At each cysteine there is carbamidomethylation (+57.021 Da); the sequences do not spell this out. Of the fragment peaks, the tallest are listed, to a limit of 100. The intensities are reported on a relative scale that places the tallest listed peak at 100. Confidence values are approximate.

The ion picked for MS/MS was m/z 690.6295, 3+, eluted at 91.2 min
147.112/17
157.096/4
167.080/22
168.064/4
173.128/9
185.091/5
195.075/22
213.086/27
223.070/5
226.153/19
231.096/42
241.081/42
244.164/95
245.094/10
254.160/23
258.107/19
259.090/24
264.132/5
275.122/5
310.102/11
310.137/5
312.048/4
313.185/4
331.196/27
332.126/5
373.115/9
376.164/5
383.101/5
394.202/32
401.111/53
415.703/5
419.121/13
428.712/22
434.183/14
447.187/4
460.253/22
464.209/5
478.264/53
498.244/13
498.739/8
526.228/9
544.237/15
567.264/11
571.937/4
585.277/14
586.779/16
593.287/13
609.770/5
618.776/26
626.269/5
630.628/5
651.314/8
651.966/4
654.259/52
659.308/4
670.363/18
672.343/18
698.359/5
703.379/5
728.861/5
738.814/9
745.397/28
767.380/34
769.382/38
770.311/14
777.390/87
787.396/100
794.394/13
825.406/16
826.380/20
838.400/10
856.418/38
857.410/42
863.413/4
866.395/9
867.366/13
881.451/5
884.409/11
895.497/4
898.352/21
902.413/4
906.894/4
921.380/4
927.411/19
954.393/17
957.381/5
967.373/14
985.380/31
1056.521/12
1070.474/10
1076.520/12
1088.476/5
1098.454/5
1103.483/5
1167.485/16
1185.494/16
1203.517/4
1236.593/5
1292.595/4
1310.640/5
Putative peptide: EECPRPM[Oxidation]SIS[Phospho]PPDFSPK (prob. 60%) / EECPRPM[Oxidation]SISPPDFS[Phospho]PK (prob. 35%)
Positional isomers that this scan does not fully resolve.
Observed mass: 2068.867 Da
Fragment annotation, assuming the first:
- y1+, 147.112
- y3-H2O++, 157.096
- internal SP-H2O, 167.080
- internal SP, 185.091
- internal PD, 213.086
- y2-H2O+, 226.153
- a2+, 231.096
- b2-H2O+, 241.081
- y2+, 244.164
- internal PM[Oxidation], 245.094
- internal PR, 254.160
- b2+, 259.090
- internal PPD, 310.137
- y3-H2O+, 313.185
- y3+, 331.196
- internal PM[Oxidation]S, 332.126
- b6-H2O++, 376.164
- y7++, 394.202
- b3-H2O+, 401.111
- b3+, 419.121
- y8-H3PO4++, 428.712
- internal PDFS, 447.187
- y4-H2O+, 460.253
- y4+, 478.264
- internal PRPM[Oxidation], 498.244
- internal PPDFS, 544.237
- internal PRPM[Oxidation]S, 585.277
- y5+, 593.287
- b5-H2O+, 654.259
- internal PRPM[Oxidation]SI, 698.359
- y13-H3PO4++, 728.861
- y7-H2O+, 769.382
- y14-H3PO4++, 777.390
- y7+, 787.396
- y14++, 826.380
- y8-H3PO4+, 856.418
- y15-H3PO4++, 857.410
- b7-H2O+, 898.352
- y8+, 954.393
- b8-H2O+, 985.380
- b10-H3PO4+, 1185.494

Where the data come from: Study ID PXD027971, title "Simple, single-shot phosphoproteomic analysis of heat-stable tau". The study covers Macaca mulatta and Rattus norvegicus. The sample: material: dorsolateral prefrontal cortex; time: 19.5 years of age; age group: aged, low tau phosphorylation; extract: heat-stable fraction, TiO2 phosphopeptide enrichment. Digestion: trypsin. MS instrument: Q Exactive.